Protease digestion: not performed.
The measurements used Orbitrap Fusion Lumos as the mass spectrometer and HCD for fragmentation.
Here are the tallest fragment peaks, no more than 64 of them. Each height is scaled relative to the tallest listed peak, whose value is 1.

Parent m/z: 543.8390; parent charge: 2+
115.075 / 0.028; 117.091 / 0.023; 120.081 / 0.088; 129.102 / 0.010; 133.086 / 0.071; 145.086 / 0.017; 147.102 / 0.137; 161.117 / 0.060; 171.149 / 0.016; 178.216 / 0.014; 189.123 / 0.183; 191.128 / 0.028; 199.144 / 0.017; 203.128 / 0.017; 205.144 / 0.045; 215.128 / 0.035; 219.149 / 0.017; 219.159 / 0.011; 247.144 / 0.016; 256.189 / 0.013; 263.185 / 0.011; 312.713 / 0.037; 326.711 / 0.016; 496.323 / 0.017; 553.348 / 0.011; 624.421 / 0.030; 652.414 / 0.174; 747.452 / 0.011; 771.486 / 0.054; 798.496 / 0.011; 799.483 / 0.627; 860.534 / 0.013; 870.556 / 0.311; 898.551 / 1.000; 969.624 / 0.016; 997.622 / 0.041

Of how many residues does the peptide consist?
The peptide has 10 residues.

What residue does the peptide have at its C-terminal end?
That is alanine (A).

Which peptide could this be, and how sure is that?
[Acetyl]-ALLRGVFVVA
Posterior probability: 99%

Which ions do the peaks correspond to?
189.123 is y2, 747.452 is y7, 860.534 is y8, 496.323 is b4, 553.348 is b5, 652.414 is b6, 326.711 is b6^2, 799.483 is b7, 898.551 is b8, 997.622 is b9, 199.144 is a2, 624.421 is a6, 771.486 is a7, 870.556 is a8, 969.624 is a9, 219.149 is VF-CO internal, 247.144 is VF internal, 120.081 is F immonium

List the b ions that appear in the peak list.
b4, b5, b6, b7, b8 and b9.

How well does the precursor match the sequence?
Expected m/z 543.8371; deviation +3.4 ppm.

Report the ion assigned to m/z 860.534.
The ion y8 accounts for m/z 860.534: the last 8 residues (LRGVFVVA), charge 1+.